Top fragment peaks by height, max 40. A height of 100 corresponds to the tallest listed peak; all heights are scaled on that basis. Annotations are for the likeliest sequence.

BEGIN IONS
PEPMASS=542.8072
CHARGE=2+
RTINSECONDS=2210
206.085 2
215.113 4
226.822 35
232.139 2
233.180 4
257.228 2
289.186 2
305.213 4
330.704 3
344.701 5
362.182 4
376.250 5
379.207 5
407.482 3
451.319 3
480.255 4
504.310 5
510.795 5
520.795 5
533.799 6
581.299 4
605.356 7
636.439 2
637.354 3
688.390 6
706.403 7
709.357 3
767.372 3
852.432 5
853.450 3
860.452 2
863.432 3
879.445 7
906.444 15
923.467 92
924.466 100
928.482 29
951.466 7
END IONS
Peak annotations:
ion	m/z
y2+ +GR	232.14
y3+ +F	379.21
y4+ +T	480.26
y5+ +T	581.30
y6+ +Q	709.36
b1+ +(tmtpro)-A	376.25
b2+ +Q	504.31
b3+ +T	605.36
b4+ +T	706.40
y2-NH3+	215.11
y3-NH3+	362.18
b4-H2O+	688.39
precursor-H2O++	533.80
tag ion	305.21
Candidate: (tmtpro)-AQTTFGR
Probability correct: 99%
Formula: C41[13C]7H78N12[15N]2O14
Bond coverage: 5 of 6
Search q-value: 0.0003
Observed mass: 1083.600 Da

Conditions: Enzymatic digestion was performed using trypsin. Acquisition instrument: Orbitrap Fusion Lumos.